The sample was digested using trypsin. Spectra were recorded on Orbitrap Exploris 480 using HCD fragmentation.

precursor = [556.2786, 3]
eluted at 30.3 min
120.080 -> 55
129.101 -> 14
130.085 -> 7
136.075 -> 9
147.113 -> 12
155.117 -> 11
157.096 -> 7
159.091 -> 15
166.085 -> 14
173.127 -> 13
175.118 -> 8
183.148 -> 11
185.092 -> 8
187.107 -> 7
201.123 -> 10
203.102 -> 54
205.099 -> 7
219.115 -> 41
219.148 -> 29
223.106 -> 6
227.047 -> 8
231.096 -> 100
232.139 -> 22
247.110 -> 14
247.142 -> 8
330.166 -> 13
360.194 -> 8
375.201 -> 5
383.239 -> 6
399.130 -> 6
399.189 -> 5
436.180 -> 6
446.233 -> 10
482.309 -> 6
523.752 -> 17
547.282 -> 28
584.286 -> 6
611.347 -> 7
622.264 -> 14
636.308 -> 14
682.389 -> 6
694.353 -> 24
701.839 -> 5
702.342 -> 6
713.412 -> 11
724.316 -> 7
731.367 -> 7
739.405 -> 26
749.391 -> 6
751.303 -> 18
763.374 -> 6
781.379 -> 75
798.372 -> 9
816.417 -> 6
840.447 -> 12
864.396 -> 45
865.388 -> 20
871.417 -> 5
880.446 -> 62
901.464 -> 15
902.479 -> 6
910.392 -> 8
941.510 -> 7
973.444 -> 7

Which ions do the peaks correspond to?
120.080: imm(F); 129.101: y1-H2O; 130.085: y1-NH3; 147.113: y1; 219.148: a2; 247.142: b2; 375.201: b3; 383.239: y3; 482.309: y4; 611.347: y5; 682.389: y6; 701.839: y13-H2O++; 702.342: y13-NH3++; 739.405: y7; 763.374: b7-CH4SO; 840.447: y8; 941.510: y9

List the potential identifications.
  FVQM(ox)GFTTGAEVHVK (99%)